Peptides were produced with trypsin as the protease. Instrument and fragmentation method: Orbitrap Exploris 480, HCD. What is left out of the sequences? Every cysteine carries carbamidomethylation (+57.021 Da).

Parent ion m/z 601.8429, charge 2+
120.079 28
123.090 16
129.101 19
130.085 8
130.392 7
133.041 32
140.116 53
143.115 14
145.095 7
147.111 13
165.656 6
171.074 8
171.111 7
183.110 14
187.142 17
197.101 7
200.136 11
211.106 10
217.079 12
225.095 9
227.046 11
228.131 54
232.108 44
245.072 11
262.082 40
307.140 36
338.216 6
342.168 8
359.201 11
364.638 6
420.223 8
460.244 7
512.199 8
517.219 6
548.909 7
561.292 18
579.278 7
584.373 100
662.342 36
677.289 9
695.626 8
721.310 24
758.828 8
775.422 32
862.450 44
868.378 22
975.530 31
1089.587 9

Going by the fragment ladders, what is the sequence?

The precursor at m/z 601.8429 with charge 2+ has a neutral mass of 1201.671 Da.

The y series goes from the C-terminus, and its starting value is water plus a proton (19.018):
y? 359.201: +340.183 = a stretch of undetermined residues
y? 460.244: +101.043 = T
y? 561.292: +101.048 = T
y? 662.342: +101.050 = T
y? 775.422: +113.080 = L/I
y? 862.450: +87.028 = S
y? 975.530: +113.080 = L/I
y? 1089.587: +114.057 = N
Beyond the last y ion, up to the whole peptide (MH+): 113.09 = L/I

Together the steps give LNLSLTTT(340.183 Da), with each open stretch written as its mass. L stands for leucine or isoleucine, which have the same mass.

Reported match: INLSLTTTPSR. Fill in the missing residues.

340.183 = PSR (calculated 340.186)
Its calculated mass is 1201.667 Da, and the precursor gives 1201.671.

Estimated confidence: confident
Marked peaks: 228.131 (b2), 862.450 (y8), 662.342 (y6), 775.422 (y7), 975.530 (y9), 561.292 (y5), 200.136 (a2), 359.201 (y3), 211.106 (b2-NH3), 1089.587 (y10), 342.168 (y3-NH3), 460.244 (y4)